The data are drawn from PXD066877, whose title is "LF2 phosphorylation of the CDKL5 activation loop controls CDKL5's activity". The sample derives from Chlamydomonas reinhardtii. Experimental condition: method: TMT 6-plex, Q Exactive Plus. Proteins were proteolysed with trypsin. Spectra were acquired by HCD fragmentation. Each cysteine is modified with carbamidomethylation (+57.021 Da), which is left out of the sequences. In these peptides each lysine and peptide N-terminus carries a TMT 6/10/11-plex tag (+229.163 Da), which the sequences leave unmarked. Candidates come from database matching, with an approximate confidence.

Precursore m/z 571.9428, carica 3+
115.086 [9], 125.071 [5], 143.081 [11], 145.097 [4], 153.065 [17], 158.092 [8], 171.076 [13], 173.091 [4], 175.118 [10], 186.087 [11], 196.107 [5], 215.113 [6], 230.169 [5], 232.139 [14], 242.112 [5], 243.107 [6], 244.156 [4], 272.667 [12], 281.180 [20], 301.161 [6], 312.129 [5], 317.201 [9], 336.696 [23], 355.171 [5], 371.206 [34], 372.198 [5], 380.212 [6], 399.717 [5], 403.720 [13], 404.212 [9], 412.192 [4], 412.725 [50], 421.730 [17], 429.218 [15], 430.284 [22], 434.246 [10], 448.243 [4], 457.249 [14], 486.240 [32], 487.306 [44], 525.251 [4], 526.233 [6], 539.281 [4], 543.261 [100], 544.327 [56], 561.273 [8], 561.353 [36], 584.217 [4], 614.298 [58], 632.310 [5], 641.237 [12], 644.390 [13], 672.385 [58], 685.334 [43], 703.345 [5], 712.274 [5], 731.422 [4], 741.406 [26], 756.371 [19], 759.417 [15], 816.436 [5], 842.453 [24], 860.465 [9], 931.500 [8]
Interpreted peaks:
543.261	y7-H3PO4
614.298	y8-H3PO4
672.385	b5
544.327	b4
487.306	b3
685.334	y9-H3PO4
486.240	y6-H3PO4
741.406	b6-H2O
842.453	b7-H2O
430.284	b2
756.371	y10-H3PO4
759.417	b6
429.218	y5-H3PO4
232.139	y2
644.390	a5
641.237	y7
143.081	int. AA
186.087	int. GQ
175.118	y1
317.201	b1
115.086	int. AA-CO
860.465	b7
158.092	y1-NH3
931.500	b8
301.161	y3-H3PO4
243.107	int. GGQ
215.113	y2-NH3
372.198	y4-H3PO4
712.274	y8
230.169	tag ion
173.091	int. TA
539.281	precursor-H3PO4³⁺
584.217	y6
145.097	int. TA-CO
731.422	a6
Assignment: SLGGQSTAAAGGGAS(+79.97)GR
Match confidence: near certain, 99%
Modifications: phosphorylation on S15
Formula: C62[13C]4H114N22[15N]O28P
Precursor error: +1.2 ppm
Backbone bonds with an ion: 13 of 16
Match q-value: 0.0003
Neutral mass: 1712.807 Da